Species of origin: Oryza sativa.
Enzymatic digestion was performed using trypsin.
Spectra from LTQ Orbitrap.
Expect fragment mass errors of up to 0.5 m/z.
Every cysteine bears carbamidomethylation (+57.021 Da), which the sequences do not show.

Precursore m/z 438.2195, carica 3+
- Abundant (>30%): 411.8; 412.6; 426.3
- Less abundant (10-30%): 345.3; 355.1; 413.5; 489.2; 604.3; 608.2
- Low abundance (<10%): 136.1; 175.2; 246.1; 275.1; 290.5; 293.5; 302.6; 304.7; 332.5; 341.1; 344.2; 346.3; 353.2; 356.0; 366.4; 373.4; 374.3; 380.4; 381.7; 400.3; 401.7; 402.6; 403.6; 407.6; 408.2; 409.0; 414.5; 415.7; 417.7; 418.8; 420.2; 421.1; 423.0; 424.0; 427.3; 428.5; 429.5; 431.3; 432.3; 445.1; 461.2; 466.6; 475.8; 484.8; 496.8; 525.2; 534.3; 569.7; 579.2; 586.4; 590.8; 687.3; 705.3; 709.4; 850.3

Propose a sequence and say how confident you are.
1. HHVAYTDGSVAR | 99%

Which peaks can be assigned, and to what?
136.1: Y immonium
246.1: y2
275.1: b2
302.6: y6++
345.3: y3
353.2: y7++
355.1: b6++
403.6: b7-H2O++
412.6: b7++
445.1: b4
484.8: b9++
489.2: y5
534.3: b10++
569.7: b11++
604.3: y6
608.2: b5
705.3: y7
709.4: b6